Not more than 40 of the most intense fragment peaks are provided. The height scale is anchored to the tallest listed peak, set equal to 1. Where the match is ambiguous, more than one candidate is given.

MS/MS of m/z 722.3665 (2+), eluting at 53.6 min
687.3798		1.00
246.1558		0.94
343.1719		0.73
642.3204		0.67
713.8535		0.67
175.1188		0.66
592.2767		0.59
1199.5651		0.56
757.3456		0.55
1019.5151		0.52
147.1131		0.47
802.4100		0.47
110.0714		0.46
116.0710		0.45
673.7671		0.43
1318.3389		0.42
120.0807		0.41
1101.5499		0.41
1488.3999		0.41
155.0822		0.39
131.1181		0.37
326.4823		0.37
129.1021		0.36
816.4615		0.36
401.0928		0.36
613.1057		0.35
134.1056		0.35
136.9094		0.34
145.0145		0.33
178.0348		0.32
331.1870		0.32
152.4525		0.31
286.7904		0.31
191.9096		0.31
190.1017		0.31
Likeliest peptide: RADLADDLQAEAR (probable)
Molecular formula: C58H98N20O23
Monoisotopic mass: 1442.7114 Da
Share of listed intensity explained: 37%
Bonds covered: 5 of 12
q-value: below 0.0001
Interpreted peaks:
687.38 y6
246.16 y2
343.17 b3
642.32 b6
713.85 precursor-NH3^2
175.12 y1
757.35 b7
802.41 y7
1101.55 y10

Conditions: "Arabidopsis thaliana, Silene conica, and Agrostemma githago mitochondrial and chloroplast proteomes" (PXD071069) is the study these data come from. Experimental condition: organism: Arabidopsis thaliana; strain: Col-0; material: purified chloroplasts from rosette leaves; time: about 9 weeks after sowing; medium: potting mix, short day (10 h light); extract: PreOmics iST lysis, S-trap tryptic digest. The protein sample was treated with trypsin for digestion. Spectra were recorded on Q Exactive HF using HCD fragmentation.